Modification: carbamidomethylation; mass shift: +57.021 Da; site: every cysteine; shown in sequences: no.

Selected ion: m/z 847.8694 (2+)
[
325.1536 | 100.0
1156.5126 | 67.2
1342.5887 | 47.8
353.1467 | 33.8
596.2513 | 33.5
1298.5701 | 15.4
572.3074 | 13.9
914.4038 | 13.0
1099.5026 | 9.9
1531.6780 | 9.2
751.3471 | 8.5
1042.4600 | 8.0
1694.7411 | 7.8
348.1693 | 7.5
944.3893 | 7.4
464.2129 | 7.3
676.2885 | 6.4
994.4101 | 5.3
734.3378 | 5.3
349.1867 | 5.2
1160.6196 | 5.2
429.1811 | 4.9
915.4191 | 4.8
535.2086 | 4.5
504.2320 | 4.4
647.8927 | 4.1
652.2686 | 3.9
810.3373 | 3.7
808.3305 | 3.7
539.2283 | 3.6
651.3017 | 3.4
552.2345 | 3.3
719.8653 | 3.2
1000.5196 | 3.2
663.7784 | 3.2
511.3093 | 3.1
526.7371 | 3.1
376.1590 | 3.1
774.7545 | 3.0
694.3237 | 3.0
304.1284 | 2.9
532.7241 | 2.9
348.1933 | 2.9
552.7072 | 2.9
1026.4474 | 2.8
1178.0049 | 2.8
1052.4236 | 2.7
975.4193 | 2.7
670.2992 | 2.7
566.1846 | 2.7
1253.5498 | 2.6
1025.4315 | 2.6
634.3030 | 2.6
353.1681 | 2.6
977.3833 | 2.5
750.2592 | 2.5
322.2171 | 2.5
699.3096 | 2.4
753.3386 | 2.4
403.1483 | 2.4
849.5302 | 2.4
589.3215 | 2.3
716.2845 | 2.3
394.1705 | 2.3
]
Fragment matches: 349.1867 [y(3)+ +MAK] | 464.2129 [y(4)+ +D] | 751.3471 [y(6)+ +TW] | 914.4038 [y(7)+ +Y] | 1042.4600 [y(8)+ +Q] | 1099.5026 [y(9)+ +G] | 1156.5126 [y(10)+ +G] | 1342.5887 [y(11)+ +W] | 753.3386 [y(12)++ +Y] | 353.1467 [b(2)+ +(+26.02)-YY] | 539.2283 [b(3)+ +W] | 596.2513 [b(4)+ +G] | 944.3893 [b(7)+ +GQY] | 1025.4315 [y(8)-NH3+] | 325.1536 [a(2)+]
Match: (+26.02)-YYWGGQYTWDMAK, probability 0.80; else something else, probability 0.20

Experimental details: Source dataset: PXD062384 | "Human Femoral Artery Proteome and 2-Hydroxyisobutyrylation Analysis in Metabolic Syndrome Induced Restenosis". Sample: Homo sapiens. Digestion of the proteins employed trypsin. Source instrument: timsTOF Pro. Peaks come from MaxQuant's processed lists, in which most multiply charged fragments are given as 1+.